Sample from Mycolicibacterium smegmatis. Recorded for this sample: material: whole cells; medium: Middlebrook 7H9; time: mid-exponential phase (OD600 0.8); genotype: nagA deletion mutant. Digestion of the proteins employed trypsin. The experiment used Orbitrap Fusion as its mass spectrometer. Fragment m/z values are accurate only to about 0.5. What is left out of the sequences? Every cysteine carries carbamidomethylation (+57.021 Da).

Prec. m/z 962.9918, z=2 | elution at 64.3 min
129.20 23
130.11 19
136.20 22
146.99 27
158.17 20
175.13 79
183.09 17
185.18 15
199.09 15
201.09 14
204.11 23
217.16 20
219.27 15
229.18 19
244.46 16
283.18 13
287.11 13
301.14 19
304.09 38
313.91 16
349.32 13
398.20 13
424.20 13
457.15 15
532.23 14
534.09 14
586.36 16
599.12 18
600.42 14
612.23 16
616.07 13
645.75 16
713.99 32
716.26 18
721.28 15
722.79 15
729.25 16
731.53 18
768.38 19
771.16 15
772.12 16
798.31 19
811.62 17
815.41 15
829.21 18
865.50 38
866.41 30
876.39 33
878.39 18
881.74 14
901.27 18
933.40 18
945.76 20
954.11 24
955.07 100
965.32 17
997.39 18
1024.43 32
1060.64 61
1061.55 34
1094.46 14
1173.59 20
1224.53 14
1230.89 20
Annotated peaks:
175.13 → y1 +R
304.09 → y2 +E
532.23 → y4 +VE
865.50 → y7 +LGY
1094.46 → y10 +GGD
945.76 → b9
1060.64 → b10 +D
1173.59 → b11 +L
1230.89 → b12 +G
158.17 → y1-NH3
287.11 → y2-NH3
586.36 → b5-NH3
129.20 → a1
876.39 → b16²⁺ or y16-H2O²⁺
954.11 → prec-H2O²⁺
136.20 → imm(Y)
1061.55 → b10 iso1
Putative IDs:
#1 RLYGIVEGGDLGYVEER (99%)
Formula: C85H133N23O28
Theoretical neutral mass: 1923.9690 Da
Mass error: +0.0 ppm
Intensity explained: 35%
Bond coverage: 8 of 16
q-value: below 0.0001
Residues the ladder does not order: R1-E7, V14-E15